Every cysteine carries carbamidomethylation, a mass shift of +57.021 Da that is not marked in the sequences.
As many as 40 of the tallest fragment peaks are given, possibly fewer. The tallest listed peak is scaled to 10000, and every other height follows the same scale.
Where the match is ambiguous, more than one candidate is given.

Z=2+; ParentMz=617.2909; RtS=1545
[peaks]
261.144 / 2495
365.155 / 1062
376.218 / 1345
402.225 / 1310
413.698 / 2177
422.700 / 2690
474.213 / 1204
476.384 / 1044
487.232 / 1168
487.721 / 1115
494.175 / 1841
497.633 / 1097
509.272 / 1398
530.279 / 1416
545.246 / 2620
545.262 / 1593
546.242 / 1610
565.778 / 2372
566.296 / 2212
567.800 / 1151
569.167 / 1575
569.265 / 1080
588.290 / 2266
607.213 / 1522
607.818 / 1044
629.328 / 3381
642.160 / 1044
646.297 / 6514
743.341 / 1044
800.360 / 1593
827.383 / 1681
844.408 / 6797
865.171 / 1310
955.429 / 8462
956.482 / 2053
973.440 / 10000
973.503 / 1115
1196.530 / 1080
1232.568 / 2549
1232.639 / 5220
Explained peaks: 261.14 = y2 | 402.23 = a3 | 413.70 = b7-H2O²⁺ | 422.70 = b7²⁺ | 487.23 = b8²⁺ | 545.25 = b4 | 588.29 = y5 | 646.30 = b5 | 743.34 = b6 | 827.38 = b7-NH3 | 844.41 = b7 | 955.43 = b8-H2O | 973.44 = b8
Suggested sequence: CRIDTPTELE
Assignment confidence: 0.98
Also possible: none
Mods: only the fixed ones
Theoretical neutral mass: 1232.5707 Da
Precursor error: -2.8 ppm
Share of listed intensity explained: 52%
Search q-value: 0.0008
From protein: Aconitate hydratase (acnA, A0A0H3CE29)
Species: Caulobacter vibrioides
Measured neutral mass: 1232.567 Da
Residues the ladder does not order: C1-D4, L9-E10

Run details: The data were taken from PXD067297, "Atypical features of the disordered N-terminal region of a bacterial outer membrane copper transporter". Biological source: Caulobacter vibrioides NA1000. Caulobacter vibrioides strains with mutated or truncated PcoB (outer membrane copper transporter) and PcoA were compared by proteomics of periplasmic/outer membrane fractions. The study asks how the PcoB N-terminal domain affects PcoA and PcoB abundance and stability. Periplasmic/OM extraction with Zwittergent, FASP digestion with trypsin or trypsin/Glu-C, nanoElute C18 column, timsTOF Pro PASEF, Mascot search. Sample details: strain: NA1000; medium: PYE. The peptides result from digestion with trypsin. The experiment used timsTOF Pro as its mass spectrometer.